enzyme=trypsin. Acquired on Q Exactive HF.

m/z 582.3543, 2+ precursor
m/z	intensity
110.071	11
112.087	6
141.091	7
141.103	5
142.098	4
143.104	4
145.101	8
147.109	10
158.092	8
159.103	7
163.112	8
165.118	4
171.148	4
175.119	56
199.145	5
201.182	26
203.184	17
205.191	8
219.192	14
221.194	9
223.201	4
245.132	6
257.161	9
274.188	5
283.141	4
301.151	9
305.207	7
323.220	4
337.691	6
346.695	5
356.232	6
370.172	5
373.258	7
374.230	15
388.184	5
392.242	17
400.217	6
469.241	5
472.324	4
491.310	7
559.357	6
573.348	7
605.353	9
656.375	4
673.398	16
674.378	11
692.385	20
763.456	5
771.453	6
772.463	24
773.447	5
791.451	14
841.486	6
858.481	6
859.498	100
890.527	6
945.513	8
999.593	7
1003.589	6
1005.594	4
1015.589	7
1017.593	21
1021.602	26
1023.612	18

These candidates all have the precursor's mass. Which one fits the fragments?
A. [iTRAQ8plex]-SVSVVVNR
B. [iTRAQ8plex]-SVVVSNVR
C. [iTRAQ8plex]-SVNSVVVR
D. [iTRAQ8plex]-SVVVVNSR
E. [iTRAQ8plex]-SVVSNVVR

(C)

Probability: 99%
Fragment matches:
mz,ion
175.119,y1
274.188,y2
373.258,y3
472.324,y4
559.357,y5
673.398,y6
772.463,y7
392.242,b1
491.310,b2
605.353,b3
692.385,b4
791.451,b5
890.527,b6
158.092,y1-NH3
257.161,y2-NH3
356.232,y3-NH3
656.375,y6-NH3
674.378,b4-H2O
773.447,b5-H2O
763.456,a5
573.348,precursor-H2O^2
283.141,int. VNS-H2O
301.151,int. VNS
400.217,int. VNSV
112.087,immonium R-NH3